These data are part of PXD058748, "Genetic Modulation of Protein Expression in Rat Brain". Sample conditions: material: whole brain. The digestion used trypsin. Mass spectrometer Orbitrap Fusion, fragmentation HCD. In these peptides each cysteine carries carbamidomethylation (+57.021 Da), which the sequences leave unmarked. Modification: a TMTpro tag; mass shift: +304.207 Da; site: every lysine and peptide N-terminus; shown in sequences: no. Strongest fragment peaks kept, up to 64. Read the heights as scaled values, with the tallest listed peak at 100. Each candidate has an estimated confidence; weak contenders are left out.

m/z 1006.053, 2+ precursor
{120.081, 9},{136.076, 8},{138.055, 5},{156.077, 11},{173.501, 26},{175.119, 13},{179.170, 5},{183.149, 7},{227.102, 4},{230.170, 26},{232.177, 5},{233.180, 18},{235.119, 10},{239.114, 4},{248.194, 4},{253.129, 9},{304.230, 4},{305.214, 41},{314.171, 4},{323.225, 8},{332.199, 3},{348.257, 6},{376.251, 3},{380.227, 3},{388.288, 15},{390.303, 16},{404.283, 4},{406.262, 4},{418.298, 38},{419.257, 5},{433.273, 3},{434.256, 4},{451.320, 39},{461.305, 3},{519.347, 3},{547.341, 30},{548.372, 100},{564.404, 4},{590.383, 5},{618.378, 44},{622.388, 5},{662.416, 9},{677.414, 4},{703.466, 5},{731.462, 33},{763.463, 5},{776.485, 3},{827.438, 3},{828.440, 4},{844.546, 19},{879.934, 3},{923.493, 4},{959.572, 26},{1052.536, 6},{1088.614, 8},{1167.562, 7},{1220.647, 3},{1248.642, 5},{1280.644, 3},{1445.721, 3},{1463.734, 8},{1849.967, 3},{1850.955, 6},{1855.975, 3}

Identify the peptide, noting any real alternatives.
LEALLDECTNPK (99%)

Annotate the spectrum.
305.214 whole tag, 314.171 EAL internal, 390.303 a1, 418.298 b1, 451.320 y1, 519.347 a2, 547.341 b2, 548.372 y2, 590.383 a3, 618.378 b3, 662.416 y3, 703.466 a4, 731.462 b4, 763.463 y4, 844.546 b5, 923.493 y5, 959.572 b6, 1052.536 y6, 1088.614 b7, 1167.562 y7, 1220.647 a8, 1248.642 b8, 1280.644 y8, 1445.721 b10-H2O, 1463.734 b10

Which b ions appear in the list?
b1, b2, b3, b4, b5, b6, b7, b8 and b10.